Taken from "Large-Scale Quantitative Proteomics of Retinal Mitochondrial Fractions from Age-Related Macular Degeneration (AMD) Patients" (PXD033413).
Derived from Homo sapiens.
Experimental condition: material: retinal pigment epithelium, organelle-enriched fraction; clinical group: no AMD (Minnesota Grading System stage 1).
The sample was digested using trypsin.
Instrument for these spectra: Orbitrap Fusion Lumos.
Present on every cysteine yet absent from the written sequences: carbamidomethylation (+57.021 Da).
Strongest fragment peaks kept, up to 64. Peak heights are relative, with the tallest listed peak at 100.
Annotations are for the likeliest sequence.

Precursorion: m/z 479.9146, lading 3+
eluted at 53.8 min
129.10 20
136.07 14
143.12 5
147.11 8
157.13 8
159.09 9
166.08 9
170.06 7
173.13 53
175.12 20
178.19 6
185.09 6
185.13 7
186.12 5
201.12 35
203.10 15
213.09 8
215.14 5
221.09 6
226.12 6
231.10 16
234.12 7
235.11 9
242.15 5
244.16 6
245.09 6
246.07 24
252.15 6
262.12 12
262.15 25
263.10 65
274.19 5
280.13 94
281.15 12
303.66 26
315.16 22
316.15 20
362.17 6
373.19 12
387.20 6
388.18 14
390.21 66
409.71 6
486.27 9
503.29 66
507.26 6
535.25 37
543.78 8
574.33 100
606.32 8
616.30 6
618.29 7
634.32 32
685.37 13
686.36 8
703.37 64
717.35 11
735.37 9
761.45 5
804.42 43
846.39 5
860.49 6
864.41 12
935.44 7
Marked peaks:
y1	175.12
y2	262.15
y3	390.21
y4	503.29
y4(2+)	252.15
y5	574.33
y6	703.37
y7	804.42
b4	388.18
b5	535.25
b6	634.32
b7	735.37
b8	864.41
b9	935.44
y3-NH3	373.19
y4-NH3	486.27
b6-H2O	616.30
b7-H2O	717.35
b8-H2O	846.39
a5	507.26
a6	606.32
int. AL-CO	157.13
int. VT-CO	173.13
int. AL	185.13
int. GK	186.12
int. VT	201.12
int. TE-CO	203.10
int. TE-H2O	213.09
int. TE	231.10
int. DF-CO	235.11
int. LQ	242.15
int. DF	263.10
Shortlist:
1) SGKDFVTEALQSR - 99%
Mods: none | Elemental formula: C61H100N18O22 | Calculated mass: 1436.7260 Da | Error: -2.8 ppm | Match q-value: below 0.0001 | Protein: Phosphomevalonate kinase (PMVK, Q15126) | Protein positions: 20-32 | Species: Homo sapiens